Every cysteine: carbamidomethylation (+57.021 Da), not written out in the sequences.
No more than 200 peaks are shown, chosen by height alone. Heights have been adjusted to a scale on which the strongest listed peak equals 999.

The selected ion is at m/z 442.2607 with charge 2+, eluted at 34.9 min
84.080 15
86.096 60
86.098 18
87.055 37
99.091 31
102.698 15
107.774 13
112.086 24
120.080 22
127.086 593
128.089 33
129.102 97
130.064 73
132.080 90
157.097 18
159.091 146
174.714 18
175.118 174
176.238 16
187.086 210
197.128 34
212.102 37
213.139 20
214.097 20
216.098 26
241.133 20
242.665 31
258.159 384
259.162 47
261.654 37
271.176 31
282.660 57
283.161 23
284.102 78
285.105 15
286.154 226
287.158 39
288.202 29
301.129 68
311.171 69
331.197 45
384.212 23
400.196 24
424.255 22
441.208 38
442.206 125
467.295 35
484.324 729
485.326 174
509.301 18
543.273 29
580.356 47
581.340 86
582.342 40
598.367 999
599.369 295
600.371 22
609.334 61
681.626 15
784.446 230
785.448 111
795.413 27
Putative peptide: VWNPVIR
Est. probability: 99%
PTMs: none
Theoretical neutral mass: 882.5076 Da
Explained intensity: 68%
Bonds covered: 5 of 6
Observed mass: 882.507 Da
Order not fixed by the main ion series: P4-V5
Matched peaks:
ion	m/z
imm(L/I)	86.096
imm(N)	87.055
imm(R-NH3)	112.086
imm(W)	159.091
y1	175.118
internal PV	197.128
internal NP	212.102
y4^2	242.665
a2	258.159
a2 iso1	259.162
y2-NH3	271.176
b2	286.154
b2 iso1	287.158
y2	288.202
internal WN	301.129
internal NPV	311.171
y6-NH3^2	384.212
b3	400.196
internal NPVI	424.255
y4-NH3	467.295
y4	484.324
y4 iso1	485.326
y5-NH3	581.340
y5-NH3 iso1	582.342
y5	598.367
y5 iso1	599.369
y5 iso2	600.371
y6	784.446
y6 iso1	785.448

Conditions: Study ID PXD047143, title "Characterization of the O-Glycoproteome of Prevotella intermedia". Sample organism: Prevotella intermedia ATCC 25611 = DSM 20706. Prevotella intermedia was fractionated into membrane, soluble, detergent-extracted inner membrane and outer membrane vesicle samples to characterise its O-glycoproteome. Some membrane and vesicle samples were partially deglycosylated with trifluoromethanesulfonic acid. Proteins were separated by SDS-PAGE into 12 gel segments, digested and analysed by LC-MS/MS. The digestion used trypsin. The experiment used Orbitrap Fusion Lumos as its mass spectrometer.